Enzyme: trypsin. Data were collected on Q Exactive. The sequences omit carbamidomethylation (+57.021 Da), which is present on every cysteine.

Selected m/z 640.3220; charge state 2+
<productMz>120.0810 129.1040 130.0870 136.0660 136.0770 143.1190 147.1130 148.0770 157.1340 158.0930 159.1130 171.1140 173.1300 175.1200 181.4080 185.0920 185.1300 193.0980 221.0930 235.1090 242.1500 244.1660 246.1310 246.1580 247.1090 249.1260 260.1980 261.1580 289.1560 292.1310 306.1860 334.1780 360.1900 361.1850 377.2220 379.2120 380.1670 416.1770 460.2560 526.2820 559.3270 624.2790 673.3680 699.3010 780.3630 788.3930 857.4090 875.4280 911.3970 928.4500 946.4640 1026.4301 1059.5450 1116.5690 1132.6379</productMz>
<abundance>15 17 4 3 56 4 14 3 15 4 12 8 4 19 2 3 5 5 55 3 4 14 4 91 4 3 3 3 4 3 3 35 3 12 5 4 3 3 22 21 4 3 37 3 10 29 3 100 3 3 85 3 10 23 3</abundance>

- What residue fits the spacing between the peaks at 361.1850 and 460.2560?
  The gap comes to 99.0710. The residue that fits is valine (V), residue mass 99.0684.

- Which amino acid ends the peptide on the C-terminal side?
  Arginine [R].

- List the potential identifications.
  YGLASDNVVDAR
Reliability: very high, 99%

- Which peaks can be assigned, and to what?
  175.1200  y1+
246.1580  y2+
361.1850  y3+
460.2560  y4+
559.3270  y5+
673.3680  y6+
788.3930  y7+
875.4280  y8+
946.4640  y9+
1059.5450  y10+
1116.5690  y11+
221.0930  b2+
334.1780  b3+
158.0930  y1-NH3+
857.4090  y8-H2O+
928.4500  y9-H2O+
193.0980  a2+
306.1860  a3+
143.1190  GL-CO internal
157.1340  LA-CO internal
171.1140  GL internal
185.1300  LA internal
242.1500  GLA internal
416.1770  SDNV internal
136.0770  immonium Y

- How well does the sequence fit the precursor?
  Expected m/z 640.3175; deviation +7.0 ppm.